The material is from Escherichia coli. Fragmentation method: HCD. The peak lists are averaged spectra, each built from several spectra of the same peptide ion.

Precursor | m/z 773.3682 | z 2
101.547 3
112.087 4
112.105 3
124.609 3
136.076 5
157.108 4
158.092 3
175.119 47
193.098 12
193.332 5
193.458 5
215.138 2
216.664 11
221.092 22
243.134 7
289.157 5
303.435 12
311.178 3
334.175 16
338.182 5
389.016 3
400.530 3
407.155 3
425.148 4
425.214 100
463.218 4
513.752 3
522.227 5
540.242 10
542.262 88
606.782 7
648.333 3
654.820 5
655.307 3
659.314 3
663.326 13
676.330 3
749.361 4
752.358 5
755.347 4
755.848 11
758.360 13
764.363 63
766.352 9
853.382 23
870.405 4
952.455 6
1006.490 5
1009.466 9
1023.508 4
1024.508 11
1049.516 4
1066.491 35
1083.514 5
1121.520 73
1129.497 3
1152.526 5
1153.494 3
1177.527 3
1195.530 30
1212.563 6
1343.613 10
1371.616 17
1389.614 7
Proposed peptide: GYIEGGVSSRDSYR - 99%
Intensity explained: 81%
Peak assignments: 112.087 = immonium R-NH3, 136.076 = immonium Y, 157.108 = y1-H2O+, 158.092 = y1-NH3+, 175.119 = y1+, 193.098 = a2+, 215.138 = int(IE-CO), 221.092 = b2+, 243.134 = int(IE), 334.175 = b3+, 338.182 = y2+, 425.214 = y3+, 463.218 = b4+, 513.752 = y9++, 522.227 = y4-H2O+, 540.242 = y4+, 542.262 = y10++, 606.782 = y11++, 648.333 = a7+, 663.326 = y12++, 676.330 = b7+, 764.363 = p-H2O++, 766.352 = y6-NH3+, 853.382 = y7-NH3+, 870.405 = y7+, 952.455 = y8-NH3+, 1006.490 = b10+, 1009.466 = y9-NH3+, 1066.491 = y10-NH3+, 1083.514 = y10+, 1121.520 = b11+, 1195.530 = y11-NH3+, 1212.563 = y11+, 1343.613 = a13+, 1371.616 = b13+